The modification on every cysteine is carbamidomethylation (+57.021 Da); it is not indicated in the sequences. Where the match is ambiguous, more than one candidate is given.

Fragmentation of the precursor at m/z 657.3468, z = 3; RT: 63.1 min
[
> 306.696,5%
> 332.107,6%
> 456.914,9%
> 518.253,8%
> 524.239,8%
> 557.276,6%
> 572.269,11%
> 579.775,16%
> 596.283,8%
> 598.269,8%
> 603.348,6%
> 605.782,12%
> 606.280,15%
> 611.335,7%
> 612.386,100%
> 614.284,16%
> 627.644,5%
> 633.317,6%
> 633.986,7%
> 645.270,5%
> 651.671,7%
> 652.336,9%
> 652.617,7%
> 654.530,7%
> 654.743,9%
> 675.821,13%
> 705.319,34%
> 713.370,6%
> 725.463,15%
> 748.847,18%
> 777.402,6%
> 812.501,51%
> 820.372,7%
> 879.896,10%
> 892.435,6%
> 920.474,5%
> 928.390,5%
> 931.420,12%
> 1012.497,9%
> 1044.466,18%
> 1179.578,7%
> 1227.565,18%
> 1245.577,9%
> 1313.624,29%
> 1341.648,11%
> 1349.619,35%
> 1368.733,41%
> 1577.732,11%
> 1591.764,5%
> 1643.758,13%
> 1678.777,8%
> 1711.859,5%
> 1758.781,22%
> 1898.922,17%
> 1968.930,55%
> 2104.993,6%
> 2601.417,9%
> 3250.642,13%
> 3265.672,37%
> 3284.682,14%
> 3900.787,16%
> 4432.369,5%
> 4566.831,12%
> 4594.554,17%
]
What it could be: {"ADFKQDPENLSLPVLQR": "90%"}
Modifications: none | Chemical formula: C87H140N24O28 | Mass error: -4.2 ppm | Bond coverage: 5 of 16 | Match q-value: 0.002 | Precursor neutral mass: 1969.019 Da | Order taken from the database: A1-D6, P7-E8, N9-L10, P13-R17
Explained peaks:
- y5++, 306.696
- b10++, 579.775
- y5, 612.386
- b11-H2O++, 614.284
- precursor-NH3+++, 651.671
- b6, 705.319
- y6, 725.463
- y7, 812.501
- b8, 931.420
- b11-H2O, 1227.565
- b11, 1245.577
- b12-NH3, 1341.648

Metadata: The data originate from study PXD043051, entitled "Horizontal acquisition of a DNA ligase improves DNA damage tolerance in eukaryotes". Species: Adineta vaga. Proteolytic enzyme: trypsin. The data come from timsTOF Pro.